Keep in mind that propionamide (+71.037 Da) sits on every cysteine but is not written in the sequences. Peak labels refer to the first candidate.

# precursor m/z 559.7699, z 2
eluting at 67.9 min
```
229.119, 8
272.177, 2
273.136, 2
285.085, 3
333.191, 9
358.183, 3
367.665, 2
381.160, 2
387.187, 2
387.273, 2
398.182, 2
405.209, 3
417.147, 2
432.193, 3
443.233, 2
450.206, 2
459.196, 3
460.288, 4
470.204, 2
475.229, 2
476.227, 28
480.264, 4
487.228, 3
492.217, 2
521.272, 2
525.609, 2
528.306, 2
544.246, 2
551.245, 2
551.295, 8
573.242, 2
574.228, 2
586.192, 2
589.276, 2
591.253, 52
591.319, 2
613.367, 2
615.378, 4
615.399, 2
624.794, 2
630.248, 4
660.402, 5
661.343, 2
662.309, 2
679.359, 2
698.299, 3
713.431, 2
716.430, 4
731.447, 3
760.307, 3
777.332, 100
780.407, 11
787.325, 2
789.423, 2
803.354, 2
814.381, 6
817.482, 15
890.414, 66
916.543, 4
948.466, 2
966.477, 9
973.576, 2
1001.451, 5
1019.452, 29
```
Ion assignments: b2+ = 229.119, y3-NH3+ = 459.196, y3+ = 476.227, y4-H2O+ = 573.242, y4-NH3+ = 574.228, y4+ = 591.253, y5-NH3+ = 760.307, y5+ = 777.332, y6+ = 890.414, y7-H2O+ = 1001.451, y7+ = 1019.452
Likeliest peptide: VEIWDWDR
Estimated confidence: almost certain
Other contenders: -
Formula: C52H71N13O15; Theoretical neutral mass: 1117.5193 Da; Bonds covered: 5 of 7; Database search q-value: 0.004; Source protein: Protein kinase C alpha type (PRKCA, P17252); Protein's organism: Homo sapiens; Residues the ladder does not order: W6-R8

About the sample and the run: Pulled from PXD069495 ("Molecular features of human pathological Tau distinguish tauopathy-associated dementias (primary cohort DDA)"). This sample is of Homo sapiens origin. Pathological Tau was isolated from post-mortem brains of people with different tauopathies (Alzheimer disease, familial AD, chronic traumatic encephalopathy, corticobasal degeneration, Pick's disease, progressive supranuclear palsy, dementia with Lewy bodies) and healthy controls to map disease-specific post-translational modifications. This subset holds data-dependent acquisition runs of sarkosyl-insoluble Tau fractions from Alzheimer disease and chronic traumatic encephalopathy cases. Recorded for this sample: material: cerebral cortex; clinical group: chronic traumatic encephalopathy; extract: sarkosyl-insoluble fraction. enzyme=trypsin. Run on timsTOF Pro.